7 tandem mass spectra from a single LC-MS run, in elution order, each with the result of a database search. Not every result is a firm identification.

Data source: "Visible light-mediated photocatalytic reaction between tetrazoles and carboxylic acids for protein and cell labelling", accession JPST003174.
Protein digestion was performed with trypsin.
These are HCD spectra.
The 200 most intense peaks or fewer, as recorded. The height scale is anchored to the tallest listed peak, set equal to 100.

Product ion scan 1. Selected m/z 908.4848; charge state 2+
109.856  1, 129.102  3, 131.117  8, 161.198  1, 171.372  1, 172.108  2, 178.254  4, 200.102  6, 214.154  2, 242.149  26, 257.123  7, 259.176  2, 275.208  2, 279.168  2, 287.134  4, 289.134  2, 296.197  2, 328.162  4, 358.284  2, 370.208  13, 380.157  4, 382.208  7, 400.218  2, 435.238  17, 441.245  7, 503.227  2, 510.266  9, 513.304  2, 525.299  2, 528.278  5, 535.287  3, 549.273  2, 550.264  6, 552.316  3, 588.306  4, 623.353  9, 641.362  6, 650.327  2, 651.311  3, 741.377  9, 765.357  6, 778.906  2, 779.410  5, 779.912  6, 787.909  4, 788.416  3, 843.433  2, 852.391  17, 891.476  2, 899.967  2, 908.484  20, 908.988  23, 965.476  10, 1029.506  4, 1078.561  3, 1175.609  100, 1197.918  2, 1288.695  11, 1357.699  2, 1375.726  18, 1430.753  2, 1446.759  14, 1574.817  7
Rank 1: LQQASLPLLSNTN[+0.9840]C[+57.0215]KK
Assignment confidence: 95%
Calculated mass: 1814.9560 Da; Observed mass: 1814.955 Da
Fragment matches: 275.208 = y2, 435.238 = y3, 550.264 = y4, 651.311 = y5, 765.357 = y6, 852.391 = y7, 965.476 = y8, 1078.561 = y9, 1175.609 = y10, 588.306 = y10++, 1288.695 = y11, 1375.726 = y12, 1446.759 = y13, 1574.817 = y14, 787.909 = y14++, 242.149 = b2, 370.208 = b3, 441.245 = b4, 528.278 = b5, 641.362 = b6, 129.102 = y1-H2O, 1357.699 = y12-H2O, 778.906 = y14-H2O++, 779.410 = y14-NH3++, 843.433 = y15-NH3++, 510.266 = b5-H2O, 623.353 = b6-H2O, 214.154 = a2, 899.967 = p-NH3++, 908.484 = p++, 172.108 = int QA-CO, 200.102 = int QA, 257.123 = int QQ, 287.134 = int QAS, 289.134 = int C[+57.0215]K, 328.162 = int QQA, 400.218 = int QASL, 525.299 = int PLLSN, 779.912 = y14-NH3++ isotope, 788.416 = y14++ isotope, 908.988 = p++ isotope

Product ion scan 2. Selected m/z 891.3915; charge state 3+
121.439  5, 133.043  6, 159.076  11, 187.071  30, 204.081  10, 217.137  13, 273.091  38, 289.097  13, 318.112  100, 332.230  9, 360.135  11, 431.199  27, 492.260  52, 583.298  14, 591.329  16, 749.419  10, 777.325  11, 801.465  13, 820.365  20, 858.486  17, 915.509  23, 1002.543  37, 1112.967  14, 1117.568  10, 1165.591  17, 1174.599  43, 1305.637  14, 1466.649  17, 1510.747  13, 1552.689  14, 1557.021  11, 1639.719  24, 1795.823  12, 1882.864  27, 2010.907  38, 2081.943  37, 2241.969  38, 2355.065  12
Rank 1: DAMIC[+57.0215]AGASGVSSC[+57.0215]MGDSGGPLVC[+57.0215]K[+57.0215]K
Assignment confidence: 70%
Next best: DAMIC[+57.0215]AGASGVSSC[+57.0215]MGDSGGPLVC[+57.0215]KK[+57.0215] - 5%
Observed mass: 2671.153 Da
Fragment matches (first sequence): 332.230 = y2, 492.260 = y3, 591.329 = y4, 801.465 = y6, 858.486 = y7, 915.509 = y8, 1002.543 = y9, 1117.568 = y10, 1174.599 = y11, 1305.637 = y12, 1552.689 = y14, 1639.719 = y15, 820.365 = y15++, 1795.823 = y17, 1882.864 = y18, 2010.907 = y20, 2081.943 = y21, 2241.969 = y22, 2355.065 = y23, 187.071 = b2, 318.112 = b3, 431.199 = b4, 1112.967 = y22-NH3++, 159.076 = a2, 289.097 = int C[+57.0215]AG, 360.135 = int C[+57.0215]AGA, 133.043 = C(cam) immonium

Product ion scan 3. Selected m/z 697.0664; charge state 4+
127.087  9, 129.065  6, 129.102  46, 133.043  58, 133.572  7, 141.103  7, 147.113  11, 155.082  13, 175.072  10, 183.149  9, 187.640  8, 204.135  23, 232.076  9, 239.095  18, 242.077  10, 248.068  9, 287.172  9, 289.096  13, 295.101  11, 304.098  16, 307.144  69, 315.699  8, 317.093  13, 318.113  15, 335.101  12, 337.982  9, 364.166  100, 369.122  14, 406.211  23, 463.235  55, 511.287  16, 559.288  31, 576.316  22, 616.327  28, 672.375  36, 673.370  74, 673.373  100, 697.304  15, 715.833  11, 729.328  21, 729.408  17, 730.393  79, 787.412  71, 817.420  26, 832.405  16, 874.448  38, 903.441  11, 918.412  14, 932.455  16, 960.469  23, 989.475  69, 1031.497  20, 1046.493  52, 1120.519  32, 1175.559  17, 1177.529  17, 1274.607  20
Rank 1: not identified
Observed mass: 2784.236 Da

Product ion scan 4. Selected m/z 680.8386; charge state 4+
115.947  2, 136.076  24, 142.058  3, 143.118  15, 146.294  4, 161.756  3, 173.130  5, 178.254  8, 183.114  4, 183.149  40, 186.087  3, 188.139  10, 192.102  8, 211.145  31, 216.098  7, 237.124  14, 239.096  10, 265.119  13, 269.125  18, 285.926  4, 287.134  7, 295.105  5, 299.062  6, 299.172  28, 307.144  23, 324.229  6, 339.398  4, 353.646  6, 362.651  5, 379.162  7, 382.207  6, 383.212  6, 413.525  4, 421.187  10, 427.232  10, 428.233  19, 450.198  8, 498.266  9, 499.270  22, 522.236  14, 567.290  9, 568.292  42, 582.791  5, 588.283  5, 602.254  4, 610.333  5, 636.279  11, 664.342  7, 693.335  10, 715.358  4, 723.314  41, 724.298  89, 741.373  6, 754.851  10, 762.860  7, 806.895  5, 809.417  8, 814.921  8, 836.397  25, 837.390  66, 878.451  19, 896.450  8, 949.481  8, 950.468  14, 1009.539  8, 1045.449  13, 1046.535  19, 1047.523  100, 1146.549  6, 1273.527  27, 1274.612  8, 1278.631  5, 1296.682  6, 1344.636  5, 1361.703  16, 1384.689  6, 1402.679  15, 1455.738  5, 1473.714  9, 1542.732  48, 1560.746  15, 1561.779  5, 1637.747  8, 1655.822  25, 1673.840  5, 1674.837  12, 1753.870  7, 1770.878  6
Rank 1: YTNANTPDRLQQASLPLLSN[+0.9840]TNC[+57.0215]K
Assignment confidence: 30%
Next best: YTNANTPDRLQQASLPLLSNTNC[+57.0215]K as its M+1 isotope - 15%
Observed mass: 2719.325 Da
Fragment matches (first sequence): 307.144 = y2, 421.187 = y3, 522.236 = y4, 724.298 = y6, 362.651 = y6++, 837.390 = y7, 950.468 = y8, 1047.523 = y9, 265.119 = b2, 379.162 = b3, 450.198 = b4, 1146.549 = b10, 1274.612 = b11, 1402.679 = b12, 1473.714 = b13, 1560.746 = b14, 1673.840 = b15, 1770.878 = b16, 353.646 = y6-H2O++, 715.358 = y13-NH3++, 693.335 = b12-NH3++, 1542.732 = b14-H2O, 1655.822 = b15-H2O, 1753.870 = b16-NH3, 1278.631 = b23-H2O++, 237.124 = a2, 183.149 = int LP-CO, 186.087 = int NA, 211.145 = int LP, 216.098 = int TN, 269.125 = int TNA-H2O, 287.134 = int TNA, 324.229 = int LPL, 610.333 = int PDRLQ, 136.076 = Y immonium

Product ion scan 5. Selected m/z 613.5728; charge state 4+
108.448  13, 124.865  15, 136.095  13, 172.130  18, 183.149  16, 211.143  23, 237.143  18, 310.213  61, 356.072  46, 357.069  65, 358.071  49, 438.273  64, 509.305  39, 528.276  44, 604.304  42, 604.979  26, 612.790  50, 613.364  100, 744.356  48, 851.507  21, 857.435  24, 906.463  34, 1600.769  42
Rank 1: LQQASLPLLSN[+0.9840]TNC[+57.0215]KKYWGTK
Assignment confidence: 35%
Next best: LQQASLPLLSNTN[+0.9840]C[+57.0215]KKYWGTK - 30%
Observed mass: 2450.262 Da
Fragment matches (first sequence): 744.356 = y12++, 1600.769 = y13, 857.435 = y14++, 604.304 = y15+++, 528.276 = b5, 851.507 = b8

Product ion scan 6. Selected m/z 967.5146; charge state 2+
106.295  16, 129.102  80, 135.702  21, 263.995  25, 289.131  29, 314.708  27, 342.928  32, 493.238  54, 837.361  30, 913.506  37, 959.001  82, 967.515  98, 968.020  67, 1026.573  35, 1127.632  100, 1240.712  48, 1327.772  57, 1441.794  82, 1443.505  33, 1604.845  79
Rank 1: NSKYNSLTIN[-17.0265]NDITLLK
Assignment confidence: 20%
Next best: NSKYNSLTINN[-17.0265]DITLLK - 20%
Observed mass: 1933.015 Da
Fragment matches (first sequence): 913.506 = y8, 1026.573 = y9, 1127.632 = y10, 1240.712 = y11, 1327.772 = y12, 1441.794 = y13, 1604.845 = y14, 493.238 = b4, 129.102 = y1-H2O, 959.001 = p-NH3++, 967.515 = p++, 968.020 = p++ isotope

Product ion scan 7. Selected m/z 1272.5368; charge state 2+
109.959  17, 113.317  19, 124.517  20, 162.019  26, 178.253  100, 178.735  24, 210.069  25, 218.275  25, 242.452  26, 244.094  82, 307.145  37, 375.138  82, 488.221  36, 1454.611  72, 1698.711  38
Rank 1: [+57.0215]-DAMIC[+57.0215]AGASGVSSC[+57.0215]MGDSGGPLVC[+57.0215]K
Assignment confidence: 35%
Observed mass: 2543.059 Da
Fragment matches: 307.145 = y2, 1454.611 = y14, 244.094 = b2, 375.138 = b3, 488.221 = b4